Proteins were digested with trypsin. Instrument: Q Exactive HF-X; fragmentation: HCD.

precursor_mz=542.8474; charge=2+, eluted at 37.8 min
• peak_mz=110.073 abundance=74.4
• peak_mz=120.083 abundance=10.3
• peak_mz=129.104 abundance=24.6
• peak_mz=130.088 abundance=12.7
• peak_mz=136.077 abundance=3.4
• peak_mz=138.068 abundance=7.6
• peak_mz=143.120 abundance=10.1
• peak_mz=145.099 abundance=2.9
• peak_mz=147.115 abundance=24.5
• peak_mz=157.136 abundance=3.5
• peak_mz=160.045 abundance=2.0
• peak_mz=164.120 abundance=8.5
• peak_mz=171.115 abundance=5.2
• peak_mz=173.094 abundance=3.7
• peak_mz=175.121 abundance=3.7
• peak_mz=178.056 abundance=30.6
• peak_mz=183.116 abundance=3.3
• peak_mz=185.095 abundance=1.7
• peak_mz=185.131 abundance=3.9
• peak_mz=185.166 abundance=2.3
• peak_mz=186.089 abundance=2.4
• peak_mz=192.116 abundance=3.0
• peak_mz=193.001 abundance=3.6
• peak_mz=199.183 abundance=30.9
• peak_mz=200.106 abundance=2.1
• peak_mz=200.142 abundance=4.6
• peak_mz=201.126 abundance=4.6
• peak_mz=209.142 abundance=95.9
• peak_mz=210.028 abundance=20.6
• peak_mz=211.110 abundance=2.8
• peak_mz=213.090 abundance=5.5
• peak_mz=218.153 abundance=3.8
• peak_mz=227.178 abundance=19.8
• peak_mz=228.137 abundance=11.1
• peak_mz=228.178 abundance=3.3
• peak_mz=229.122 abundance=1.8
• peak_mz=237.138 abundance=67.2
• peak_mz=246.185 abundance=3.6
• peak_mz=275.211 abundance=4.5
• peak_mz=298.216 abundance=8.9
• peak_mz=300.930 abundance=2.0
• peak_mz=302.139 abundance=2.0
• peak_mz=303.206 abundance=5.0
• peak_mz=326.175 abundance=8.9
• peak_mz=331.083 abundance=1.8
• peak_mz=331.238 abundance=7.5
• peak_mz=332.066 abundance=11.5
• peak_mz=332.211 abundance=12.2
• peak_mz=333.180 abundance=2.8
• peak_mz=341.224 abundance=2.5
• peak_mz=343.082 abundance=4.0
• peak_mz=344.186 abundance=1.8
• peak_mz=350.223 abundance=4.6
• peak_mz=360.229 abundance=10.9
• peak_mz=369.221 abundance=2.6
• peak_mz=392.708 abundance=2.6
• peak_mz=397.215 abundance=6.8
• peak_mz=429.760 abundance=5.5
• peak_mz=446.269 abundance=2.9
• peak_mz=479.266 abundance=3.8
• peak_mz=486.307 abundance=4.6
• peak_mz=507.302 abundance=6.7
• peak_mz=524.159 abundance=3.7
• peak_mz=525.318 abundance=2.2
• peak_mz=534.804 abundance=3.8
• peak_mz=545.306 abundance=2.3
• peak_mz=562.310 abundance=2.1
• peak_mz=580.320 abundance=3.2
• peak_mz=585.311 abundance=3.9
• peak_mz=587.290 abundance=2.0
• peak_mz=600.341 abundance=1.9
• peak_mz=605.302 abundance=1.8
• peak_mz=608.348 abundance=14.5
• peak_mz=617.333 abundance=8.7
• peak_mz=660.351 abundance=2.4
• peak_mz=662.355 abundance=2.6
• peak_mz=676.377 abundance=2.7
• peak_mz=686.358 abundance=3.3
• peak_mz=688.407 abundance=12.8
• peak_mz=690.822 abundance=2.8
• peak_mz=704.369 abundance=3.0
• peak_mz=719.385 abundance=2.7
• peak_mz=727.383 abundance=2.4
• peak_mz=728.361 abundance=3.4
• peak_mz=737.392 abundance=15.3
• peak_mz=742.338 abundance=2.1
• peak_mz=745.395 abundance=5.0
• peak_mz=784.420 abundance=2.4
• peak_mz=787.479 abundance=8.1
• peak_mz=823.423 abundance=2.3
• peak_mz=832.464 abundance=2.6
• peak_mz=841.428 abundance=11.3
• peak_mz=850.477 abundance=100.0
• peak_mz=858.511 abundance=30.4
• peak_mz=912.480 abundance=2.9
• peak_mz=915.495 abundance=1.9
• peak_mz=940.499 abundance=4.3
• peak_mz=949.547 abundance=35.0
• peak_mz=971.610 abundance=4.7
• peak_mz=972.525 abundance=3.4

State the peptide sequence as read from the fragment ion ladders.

Precursor m/z 542.8474, charge 2+, neutral mass 1083.680 Da.

The y-ion series, read from the C-terminus, with a start of 19.018 (water plus a proton):
y1 147.115: +128.097 = K
y2 275.211: +128.096 = K
y(n) 688.407: +413.196 = a stretch of undetermined residues
y(n) 787.479: +99.072 = V
y(n) 858.511: +71.032 = A
y(n) 971.610: +113.099 = L/I
Remaining mass between the last y ion and MH+: 113.08 = L/I

b series, N-terminal end first, starting from the mass of a proton (1.007):
b2 227.178: +226.171 = a gap consistent with L/I + L/I
b3 298.216: +71.038 = A

Sequence with mass gaps: LLAV[413.196]KK. Mass does not tell L from I, so L stands for either.

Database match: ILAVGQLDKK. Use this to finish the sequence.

413.196 Da is GQLD, whose residues add up to 413.191.
Total: 1083.665 Da calculated, 1083.680 Da from the precursor.

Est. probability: 99%
Annotated peaks:
y1-18	129.104
y1-17	130.088
y1	147.115
a2	199.183
b2	227.178
y2	275.211
b3	298.216
y8^2+	429.760
y9^2+	486.307
y6	688.407
y7	787.479
y8	858.511
y9	971.610
Likely co-fragmented peptide: HVLETFGGVK (2+), giving b2 237.138, y2 246.185, y3 303.206, b3 350.223, y4 360.229, b4 479.266, y5 507.302, b5 580.320, y6 608.348, b6 727.383, y7 737.392, b8 841.428, y8 850.477, b9 940.499, y9 949.547